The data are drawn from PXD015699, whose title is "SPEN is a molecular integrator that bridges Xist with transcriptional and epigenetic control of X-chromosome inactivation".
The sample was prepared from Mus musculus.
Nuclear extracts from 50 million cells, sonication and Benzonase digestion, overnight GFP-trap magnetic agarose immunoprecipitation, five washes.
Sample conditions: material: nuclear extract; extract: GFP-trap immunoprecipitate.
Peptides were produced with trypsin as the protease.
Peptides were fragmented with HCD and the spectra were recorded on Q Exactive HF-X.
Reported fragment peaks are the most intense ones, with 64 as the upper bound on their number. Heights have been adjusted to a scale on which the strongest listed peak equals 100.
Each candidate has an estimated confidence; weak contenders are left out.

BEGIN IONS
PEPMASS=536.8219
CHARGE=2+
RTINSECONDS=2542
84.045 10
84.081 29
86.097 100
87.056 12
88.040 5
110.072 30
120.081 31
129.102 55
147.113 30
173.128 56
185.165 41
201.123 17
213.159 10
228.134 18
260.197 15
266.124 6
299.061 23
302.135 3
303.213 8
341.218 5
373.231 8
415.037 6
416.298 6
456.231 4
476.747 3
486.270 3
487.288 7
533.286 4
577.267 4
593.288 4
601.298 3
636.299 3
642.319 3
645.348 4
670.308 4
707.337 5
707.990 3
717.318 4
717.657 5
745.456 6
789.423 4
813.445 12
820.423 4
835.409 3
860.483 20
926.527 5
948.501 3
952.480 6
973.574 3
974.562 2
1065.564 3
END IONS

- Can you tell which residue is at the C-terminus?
  K (lysine).

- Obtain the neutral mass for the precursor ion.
  1071.629 Da, obtained as 2 × (m/z − 1.00728).

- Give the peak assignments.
  147.113 y1; 260.197 y2; 745.456 y6; 373.231 y6²⁺; 860.483 y7; 973.574 y8; 487.288 y8²⁺; 213.159 b2; 813.445 b7; 926.527 b8; 129.102 y1-H2O; 185.165 a2; 486.270 int LRSE; 84.045 immonium E-H2O; 84.081 immonium K-NH3; 86.097 immonium L/I; 88.040 immonium D

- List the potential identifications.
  {"VIDLRSELK": "high"}

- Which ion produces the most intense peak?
  The signal at m/z 86.097 corresponds to immonium L/I, namely the immonium ion of leucine or isoleucine.

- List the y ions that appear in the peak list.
  y1, y2, y6, y7 and y8.

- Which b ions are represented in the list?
  b2, b7 and b8.